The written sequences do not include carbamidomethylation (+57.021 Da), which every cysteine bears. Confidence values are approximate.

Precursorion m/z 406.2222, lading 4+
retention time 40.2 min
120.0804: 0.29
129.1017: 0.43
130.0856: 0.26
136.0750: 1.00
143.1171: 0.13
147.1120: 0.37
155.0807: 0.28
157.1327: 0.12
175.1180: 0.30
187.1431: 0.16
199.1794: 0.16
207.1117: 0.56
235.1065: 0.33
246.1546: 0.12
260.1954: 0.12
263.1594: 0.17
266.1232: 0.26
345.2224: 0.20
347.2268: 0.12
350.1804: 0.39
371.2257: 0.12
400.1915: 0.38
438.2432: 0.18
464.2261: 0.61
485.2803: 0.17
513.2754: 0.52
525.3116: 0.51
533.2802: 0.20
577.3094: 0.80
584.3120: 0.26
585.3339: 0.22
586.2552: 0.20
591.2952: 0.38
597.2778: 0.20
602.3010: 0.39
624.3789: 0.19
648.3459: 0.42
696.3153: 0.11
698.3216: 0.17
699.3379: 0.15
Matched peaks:
mz,ion
147.1120,y1
260.1954,y2
525.3116,y4
263.1594,y4^2+
624.3789,y5
129.1017,y1-H2O
130.0856,y1-NH3
371.2257,y3-NH3
438.2432,b4-H2O
Best hit: EAVREQGDLVHQLK, probable, 90%
PTMs: none
Molecular formula: C69H116N22O23
Intensity explained: 20%
Source protein: Glycine--tRNA ligase (GARS1, A0A671WKI5)
Protein positions: 10-23
Species: Sparus aurata
Probably co-isolated: NREILDESLK [z=3] - y3 347.2268, b3 400.1915, b4 513.2754, y5 591.2952

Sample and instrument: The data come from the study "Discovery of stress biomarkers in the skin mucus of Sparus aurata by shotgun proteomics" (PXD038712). The sample was obtained from Sparus aurata. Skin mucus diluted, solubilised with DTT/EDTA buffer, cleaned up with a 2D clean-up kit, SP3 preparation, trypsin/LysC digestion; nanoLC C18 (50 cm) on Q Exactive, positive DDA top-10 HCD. Sample conditions: material: skin mucus; treatment: hypoxia. Protein digestion was performed with trypsin. Note that the instrument was Q Exactive.